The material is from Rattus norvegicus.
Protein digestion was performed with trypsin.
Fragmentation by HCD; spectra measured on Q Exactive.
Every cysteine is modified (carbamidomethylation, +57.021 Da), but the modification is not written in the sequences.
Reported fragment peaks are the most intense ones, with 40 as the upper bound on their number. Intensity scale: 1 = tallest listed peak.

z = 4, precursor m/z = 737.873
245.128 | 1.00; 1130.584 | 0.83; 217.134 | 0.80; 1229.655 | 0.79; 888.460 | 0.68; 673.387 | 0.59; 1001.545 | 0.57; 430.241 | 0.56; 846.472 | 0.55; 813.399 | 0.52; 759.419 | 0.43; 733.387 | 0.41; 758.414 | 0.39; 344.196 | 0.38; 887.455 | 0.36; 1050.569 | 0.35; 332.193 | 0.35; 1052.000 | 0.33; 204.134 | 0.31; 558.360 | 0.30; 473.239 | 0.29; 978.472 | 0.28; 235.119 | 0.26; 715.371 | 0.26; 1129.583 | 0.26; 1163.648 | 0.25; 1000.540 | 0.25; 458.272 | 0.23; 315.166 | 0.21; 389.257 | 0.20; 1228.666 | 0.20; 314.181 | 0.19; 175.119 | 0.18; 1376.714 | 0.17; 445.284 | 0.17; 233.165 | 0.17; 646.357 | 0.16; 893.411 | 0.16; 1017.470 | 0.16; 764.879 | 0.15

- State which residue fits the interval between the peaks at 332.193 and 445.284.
  That is a gap of 113.091, so it matches leucine or isoleucine (L/I) (residue mass 113.084).

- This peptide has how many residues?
  Peptide length = 25 residues.

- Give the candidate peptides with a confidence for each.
  1) KFIQESIFGLCPHMTEDNKDLIQGK (0.99)

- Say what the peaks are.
  y2 at 204.134, int. PH at 235.119, y3-H2O at 314.181, y3-NH3 at 315.166, y3 at 332.193, y9 3+ at 344.196, b3 at 389.257, y4 at 445.284, y8 2+ at 458.272, y5 at 558.360, b5 at 646.357, y6 at 673.387, b6-H2O at 715.371, b6 at 733.387, y13 2+ at 764.879, y14 2+ at 813.399, b7 at 846.472, y15 2+ at 893.411, y17 2+ at 978.472, b17 2+ at 1017.470, b9 at 1050.569, y18 2+ at 1052.000, b10 at 1163.648
Probably co-isolated: PFVELETNLPASR [z=2] - y1 at 175.119, b2 at 245.128, y4 at 430.241, b4 at 473.239, y7 at 758.414, y8 at 887.455, y9 at 1000.540, y10 at 1129.583